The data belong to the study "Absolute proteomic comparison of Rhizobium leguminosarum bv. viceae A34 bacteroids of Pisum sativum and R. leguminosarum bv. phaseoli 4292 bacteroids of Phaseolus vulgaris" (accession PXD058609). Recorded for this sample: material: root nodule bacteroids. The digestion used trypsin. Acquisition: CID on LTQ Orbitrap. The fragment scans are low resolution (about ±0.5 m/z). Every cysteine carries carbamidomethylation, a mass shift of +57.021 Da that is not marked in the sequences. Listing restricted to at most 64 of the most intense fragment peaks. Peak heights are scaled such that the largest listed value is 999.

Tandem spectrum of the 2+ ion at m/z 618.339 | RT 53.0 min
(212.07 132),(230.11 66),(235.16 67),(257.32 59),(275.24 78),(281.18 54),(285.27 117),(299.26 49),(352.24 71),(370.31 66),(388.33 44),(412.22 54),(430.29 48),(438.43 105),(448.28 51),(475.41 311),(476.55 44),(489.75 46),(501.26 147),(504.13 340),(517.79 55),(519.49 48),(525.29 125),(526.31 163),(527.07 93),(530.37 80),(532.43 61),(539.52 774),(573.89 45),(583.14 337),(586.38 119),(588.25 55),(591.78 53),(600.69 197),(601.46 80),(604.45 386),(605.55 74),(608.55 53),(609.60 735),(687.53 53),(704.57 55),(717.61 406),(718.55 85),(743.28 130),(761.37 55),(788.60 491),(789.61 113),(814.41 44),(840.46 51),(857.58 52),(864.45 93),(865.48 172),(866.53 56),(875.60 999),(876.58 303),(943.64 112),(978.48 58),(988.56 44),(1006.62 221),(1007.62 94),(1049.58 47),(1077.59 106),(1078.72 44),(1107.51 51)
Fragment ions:
y(2)	275.24
y(3)	388.33
y(4)	475.41
y(5)	604.45
y(6)	717.61
y(7)	788.60
y(8)	875.60
y(8)++	438.43
y(9)	1006.62
y(9)++	504.13
y(10)	1077.59
y(10)++	539.52
y(11)++	583.14
b(3)	230.11
b(5)	448.28
b(8)	761.37
y(2)-H2O	257.32
y(3)-H2O	370.31
y(5)-H2O	586.38
y(8)-H2O	857.58
y(9)-H2O	988.56
b(3)-H2O	212.07
b(5)-H2O	430.29
b(6)-H2O	501.26
b(10)-H2O	943.64
parent-H2O++	609.60
y(4) isotope	476.55
y(5) isotope	605.55
y(6) isotope	718.55
y(7) isotope	789.61
y(8) isotope	876.58
y(9) isotope	1007.62
y(10) isotope	1078.72
Match: ASAMSAIESIKK
Certainty: 0.99
Formula: C52H94N14O18S
Monoisotopic mass: 1234.6591 Da
Explained intensity: 75%
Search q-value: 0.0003
From protein: DUF1508 domain-containing protein (E0H31_32100, A0A4R0BNE4)
Precursor neutral mass: 1234.663 Da